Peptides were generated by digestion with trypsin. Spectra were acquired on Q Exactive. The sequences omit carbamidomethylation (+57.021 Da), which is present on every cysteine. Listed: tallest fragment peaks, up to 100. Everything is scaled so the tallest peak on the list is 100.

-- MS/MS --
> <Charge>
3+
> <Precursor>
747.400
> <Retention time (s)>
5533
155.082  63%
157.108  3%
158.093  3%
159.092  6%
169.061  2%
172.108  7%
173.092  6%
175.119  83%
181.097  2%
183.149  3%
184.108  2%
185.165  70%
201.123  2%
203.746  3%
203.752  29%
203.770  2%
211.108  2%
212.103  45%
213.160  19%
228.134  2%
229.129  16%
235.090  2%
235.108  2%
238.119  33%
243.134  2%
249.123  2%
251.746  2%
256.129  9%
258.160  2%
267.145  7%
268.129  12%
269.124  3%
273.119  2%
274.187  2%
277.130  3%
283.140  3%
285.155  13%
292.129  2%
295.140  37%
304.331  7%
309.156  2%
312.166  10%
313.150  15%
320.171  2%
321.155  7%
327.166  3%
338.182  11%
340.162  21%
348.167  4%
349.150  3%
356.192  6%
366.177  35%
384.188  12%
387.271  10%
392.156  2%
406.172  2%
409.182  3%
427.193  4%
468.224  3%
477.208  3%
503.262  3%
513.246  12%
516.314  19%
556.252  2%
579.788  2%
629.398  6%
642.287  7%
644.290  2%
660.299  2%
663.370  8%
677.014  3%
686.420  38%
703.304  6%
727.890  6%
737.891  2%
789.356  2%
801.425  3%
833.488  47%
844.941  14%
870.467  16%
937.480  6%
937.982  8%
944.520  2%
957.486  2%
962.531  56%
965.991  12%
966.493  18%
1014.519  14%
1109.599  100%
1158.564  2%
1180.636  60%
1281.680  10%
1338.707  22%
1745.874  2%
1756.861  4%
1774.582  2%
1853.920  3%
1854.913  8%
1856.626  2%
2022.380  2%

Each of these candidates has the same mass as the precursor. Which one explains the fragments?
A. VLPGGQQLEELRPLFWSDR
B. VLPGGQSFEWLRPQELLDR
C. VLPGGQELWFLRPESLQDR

VLPGGQSFEWLRPQELLDR, candidate B. Matched b and y ions per candidate: 6 for A, 11 for B and 6 for C.

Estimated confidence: confident
Fragment ions: 175.119: y1+, 185.165: a2+, 212.103: PGG internal, 340.162: PGGQ internal, 213.160: b2+, 516.314: y4+, 966.493: y16++ isotope, 870.467: y7+, 844.941: y13++, 1014.519: y17++, 965.991: y16++, 937.982: y15++ isotope, 663.370: y10++, 159.092: imm W, 937.480: y15++, 727.890: y11++, 427.193: PGGQS internal, 157.108: y1-H2O+, 801.425: y12++, 158.093: y1-NH3+, 957.486: y16-NH3++, 273.119: y2-NH3+